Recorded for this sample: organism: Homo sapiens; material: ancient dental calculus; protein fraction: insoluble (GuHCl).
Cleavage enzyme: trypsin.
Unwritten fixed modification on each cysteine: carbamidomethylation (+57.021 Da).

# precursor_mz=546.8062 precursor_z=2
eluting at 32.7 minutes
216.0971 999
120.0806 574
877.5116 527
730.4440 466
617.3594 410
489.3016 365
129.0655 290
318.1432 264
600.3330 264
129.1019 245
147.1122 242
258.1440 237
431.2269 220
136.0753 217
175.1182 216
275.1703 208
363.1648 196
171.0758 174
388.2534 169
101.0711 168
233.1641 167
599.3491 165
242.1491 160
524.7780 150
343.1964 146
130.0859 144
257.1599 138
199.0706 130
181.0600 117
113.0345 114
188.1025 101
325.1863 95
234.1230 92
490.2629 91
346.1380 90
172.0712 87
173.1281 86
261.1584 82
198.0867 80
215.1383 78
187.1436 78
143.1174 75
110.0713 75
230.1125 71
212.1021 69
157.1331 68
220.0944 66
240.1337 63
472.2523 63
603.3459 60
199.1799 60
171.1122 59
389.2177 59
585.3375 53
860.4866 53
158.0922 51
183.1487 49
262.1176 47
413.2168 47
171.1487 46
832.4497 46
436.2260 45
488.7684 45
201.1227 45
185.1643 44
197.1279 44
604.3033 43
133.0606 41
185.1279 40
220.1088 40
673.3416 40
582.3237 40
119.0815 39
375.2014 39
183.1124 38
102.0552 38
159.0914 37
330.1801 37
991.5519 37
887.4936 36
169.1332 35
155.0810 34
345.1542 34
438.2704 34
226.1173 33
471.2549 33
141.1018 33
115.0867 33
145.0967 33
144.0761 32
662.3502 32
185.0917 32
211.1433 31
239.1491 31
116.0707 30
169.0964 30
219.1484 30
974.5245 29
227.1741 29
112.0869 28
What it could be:
  TNFLQTLQK, 0.99
Modifications: none | Chemical formula: C49H81N13O15 | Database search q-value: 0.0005 | Order not shown by the fragments: none
Ions assigned:
216.0971  b2
120.0806  immonium F
877.5116  y7
730.4440  y6
617.3594  y5
489.3016  y4
600.3330  y5-NH3
129.1019  y1-H2O
147.1122  y1
258.1440  y2-NH3
275.1703  y2
363.1648  b3
388.2534  y3
101.0711  immonium Q
233.1641  int(FL-CO)
599.3491  y5-H2O
242.1491  int(LQ)
343.1964  int(LQT)
130.0859  y1-NH3
257.1599  y2-H2O
199.0706  b2-NH3
188.1025  a2
325.1863  int(LQT-H2O)
234.1230  int(NF-CO)
490.2629  int(FLQT)
346.1380  b3-NH3
261.1584  int(FL)
198.0867  b2-H2O
215.1383  int(TL)
187.1436  int(TL-CO)
230.1125  int(QT)
212.1021  int(QT-H2O)
389.2177  int(FLQ)
860.4866  y7-NH3
262.1176  int(NF)
197.1279  int(TL-H2O)
604.3033  b5
375.2014  int(NFL)
991.5519  y8
345.1542  b3-H2O
471.2549  int(QTLQ)
974.5245  y8-NH3